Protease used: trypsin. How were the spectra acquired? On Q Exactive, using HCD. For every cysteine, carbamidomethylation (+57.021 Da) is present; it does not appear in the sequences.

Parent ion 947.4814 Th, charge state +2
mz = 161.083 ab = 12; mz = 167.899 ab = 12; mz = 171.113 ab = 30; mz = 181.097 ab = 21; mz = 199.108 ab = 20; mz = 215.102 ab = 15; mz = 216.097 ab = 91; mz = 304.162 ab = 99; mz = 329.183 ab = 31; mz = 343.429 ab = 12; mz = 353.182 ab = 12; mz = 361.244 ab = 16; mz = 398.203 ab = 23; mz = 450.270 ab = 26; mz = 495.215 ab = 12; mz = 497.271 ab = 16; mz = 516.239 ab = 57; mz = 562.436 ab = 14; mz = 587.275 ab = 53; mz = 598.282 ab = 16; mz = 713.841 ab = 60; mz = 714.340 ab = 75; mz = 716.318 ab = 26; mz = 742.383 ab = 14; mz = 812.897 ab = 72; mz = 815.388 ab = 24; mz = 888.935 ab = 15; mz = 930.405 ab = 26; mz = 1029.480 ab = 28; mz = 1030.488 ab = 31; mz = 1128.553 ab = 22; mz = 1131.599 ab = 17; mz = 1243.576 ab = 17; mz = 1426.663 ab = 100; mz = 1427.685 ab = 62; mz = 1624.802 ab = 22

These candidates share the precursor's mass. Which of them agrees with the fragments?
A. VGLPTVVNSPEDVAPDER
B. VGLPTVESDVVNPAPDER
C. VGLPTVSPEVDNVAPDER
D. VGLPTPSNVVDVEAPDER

D, namely VGLPTPSNVVDVEAPDER. Count the b and y ions that match: 8 for A, 7 for B, 7 for C and 12 for D.

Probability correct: 0.99
Annotated peaks: 304.162 (y2), 516.239 (y4), 587.275 (y5), 716.318 (y6), 815.388 (y7), 930.405 (y8), 1029.480 (y9), 1128.553 (y10), 1426.663 (y13), 713.841 (y13^2), 1624.802 (y15), 812.897 (y15^2), 888.935 (y17-18^2), 450.270 (b5-18), 171.113 (int. GL), 181.097 (int. PT-18), 199.108 (int. PT), 215.102 (int. VD), 398.203 (int. PSNV), 497.271 (int. PSNVV), 714.340 (y13^2 M+1), 1030.488 (y9 M+1)